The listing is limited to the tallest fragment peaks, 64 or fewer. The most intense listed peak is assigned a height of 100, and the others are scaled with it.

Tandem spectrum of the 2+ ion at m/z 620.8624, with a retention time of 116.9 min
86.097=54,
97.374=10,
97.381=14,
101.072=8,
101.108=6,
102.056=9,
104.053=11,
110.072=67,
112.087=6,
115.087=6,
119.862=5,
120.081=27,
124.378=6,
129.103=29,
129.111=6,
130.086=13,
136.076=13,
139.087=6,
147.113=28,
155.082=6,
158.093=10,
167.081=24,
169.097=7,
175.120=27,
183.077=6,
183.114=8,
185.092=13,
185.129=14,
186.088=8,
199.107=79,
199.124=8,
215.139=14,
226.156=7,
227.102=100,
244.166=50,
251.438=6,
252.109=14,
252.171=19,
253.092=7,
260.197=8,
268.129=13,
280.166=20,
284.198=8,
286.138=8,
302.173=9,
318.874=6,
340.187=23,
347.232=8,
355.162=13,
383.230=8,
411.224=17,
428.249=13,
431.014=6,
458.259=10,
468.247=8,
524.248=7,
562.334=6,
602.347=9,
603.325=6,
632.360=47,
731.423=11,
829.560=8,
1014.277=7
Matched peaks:
147.113	y1 +K
260.197	y2 +L
347.232	y3 +S
632.360	y6 +PST
731.423	y7 +V
227.102	b2 +PE
340.187	b3 +L
411.224	b4 +A
129.103	y1-H2O
130.086	y1-NH3
199.107	a2
383.230	a4
268.129	internal-PST-H2O
284.198	internal-LAV
286.138	internal-PST
302.173	internal-TSL
86.097	imm L/I
101.108	imm K
102.056	imm E
Match: PELAVVPSTSLK
Probability: 99%
Not ruled out: none
PTMs: none | Molecular formula: C56H97N13O18 | Calculated mass: 1239.7075 Da | Precursor mass error: +2.2 ppm | Explained intensity: 46% | Bond coverage: 8 of 11 | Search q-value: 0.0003 | Organism: Chlamydomonas reinhardtii | Measured neutral mass: 1239.710 Da | Residues whose order the peaks leave open: P1-E2, P7-T9

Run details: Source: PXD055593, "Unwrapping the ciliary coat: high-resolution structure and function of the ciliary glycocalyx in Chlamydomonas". Source organism: Chlamydomonas reinhardtii. Sample details: strain: M32; genotype: wild type; material: isolated cilia. The peptides come from proteins digested with trypsin. Peptides were fragmented with HCD and the spectra were recorded on Q Exactive HF.